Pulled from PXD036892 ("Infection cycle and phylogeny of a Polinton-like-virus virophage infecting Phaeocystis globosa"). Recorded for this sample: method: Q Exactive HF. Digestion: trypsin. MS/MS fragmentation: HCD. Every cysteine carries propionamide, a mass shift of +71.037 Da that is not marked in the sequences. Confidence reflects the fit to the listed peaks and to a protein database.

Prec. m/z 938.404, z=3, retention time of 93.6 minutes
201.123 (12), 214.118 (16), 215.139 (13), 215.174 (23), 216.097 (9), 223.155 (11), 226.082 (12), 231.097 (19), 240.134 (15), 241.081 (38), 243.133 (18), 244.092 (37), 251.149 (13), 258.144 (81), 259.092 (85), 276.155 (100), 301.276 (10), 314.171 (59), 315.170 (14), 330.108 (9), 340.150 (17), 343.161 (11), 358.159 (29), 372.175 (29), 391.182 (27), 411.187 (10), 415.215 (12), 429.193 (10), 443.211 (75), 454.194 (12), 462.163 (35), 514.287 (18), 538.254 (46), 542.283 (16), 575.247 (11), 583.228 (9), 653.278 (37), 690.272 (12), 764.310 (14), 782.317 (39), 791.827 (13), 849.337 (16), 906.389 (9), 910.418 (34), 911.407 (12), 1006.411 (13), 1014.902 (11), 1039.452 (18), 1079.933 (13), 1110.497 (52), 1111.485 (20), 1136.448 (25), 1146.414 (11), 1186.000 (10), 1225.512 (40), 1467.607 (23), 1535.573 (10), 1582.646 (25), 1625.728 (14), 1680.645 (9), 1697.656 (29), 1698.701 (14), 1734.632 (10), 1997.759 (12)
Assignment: ALEEVNEW[+31.9898]LDDNQDAEKEDFDEK (fairly high, 85%)
Elemental formula: C118H173N29O51
Matched intensity: 81%
Observed mass: 2812.190 Da
Residues the ladder does not order: A1-E3, N6-E7, W8-L9, N12-Q13, E22-K23
Interpreted peaks:
201.123 12 ?
214.118 16 int VN
215.139 13 int LE-CO
215.174 23 ?
216.097 9 int NE-CO
223.155 11 ?
226.082 12 int NE-H2O
231.097 19 int EE-CO
240.134 15 ?
241.081 38 int EE-H2O
243.133 18 int LE
244.092 37 int NE
251.149 13 ?
258.144 81 y2-H2O
259.092 85 int EE
276.155 100 y2
301.276 10 ?
314.171 59 b3
315.170 14 ?
330.108 9 ?
340.150 17 int EEV-H2O
343.161 11 int EVN
358.159 29 int EEV
372.175 29 int LEE
391.182 27 y3
411.187 10 ?
415.215 12 a4
429.193 10 ?
443.211 75 b4
454.194 12 ?
462.163 35 int NEW[+31.9898]
514.287 18 a5
538.254 46 y4
542.283 16 b5
575.247 11 int NEW[+31.9898]L
583.228 9 ?
653.278 37 y5
690.272 12 ?
764.310 14 y6-H2O
782.317 39 y6
791.827 13 y13++
849.337 16 y14++
906.389 9 ?
910.418 34 y7
911.407 12 ?
1006.411 13 y16-NH3++
1014.902 11 y16++
1039.452 18 y8
1079.933 13 ?
1110.497 52 y9
1111.485 20 ?
1136.448 25 y18++
1146.414 11 ?
1186.000 10 y19++
1225.512 40 y10
1467.607 23 y12
1535.573 10 ?
1582.646 25 y13
1625.728 14 ?
1680.645 9 y14-NH3
1697.656 29 y14
1698.701 14 ?
1734.632 10 ?
1997.759 12 ?